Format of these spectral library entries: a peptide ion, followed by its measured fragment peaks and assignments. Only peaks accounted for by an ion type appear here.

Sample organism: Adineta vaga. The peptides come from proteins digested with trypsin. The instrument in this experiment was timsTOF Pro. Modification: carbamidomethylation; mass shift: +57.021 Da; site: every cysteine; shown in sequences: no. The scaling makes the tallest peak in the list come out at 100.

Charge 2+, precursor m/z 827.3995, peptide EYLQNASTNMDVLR
(242.151 | 8)[internal LQ] (265.118 | 23)[a2] (288.203 | 8)[y2] (293.115 | 17)[b2]
(387.272 | 8)[y3] (388.187 | 13)[b3-H2O] (405.216 | 9)[internal YLQ] (406.198 | 14)[b3]
(502.299 | 24)[y4] (516.245 | 9)[b4-H2O] (534.257 | 23)[b4] (615.799 | 17)[y11-H2O++]
(631.268 | 14)[b5-NH3] (633.340 | 14)[y5] (648.301 | 10)[b5] (701.319 | 33)[b6-H2O]
(719.338 | 24)[b6] (747.381 | 39)[y6] (806.373 | 10)[b7] (848.430 | 40)[y7]
(935.458 | 100)[y8] (1006.501 | 64)[y9] (1120.542 | 81)[y10] (1230.585 | 34)[y11-H2O]
(1231.579 | 39)[y11-NH3] (1248.602 | 60)[y11] (1344.663 | 29)[y12-NH3] (1361.693 | 28)[y12]
Posterior probability: 0.99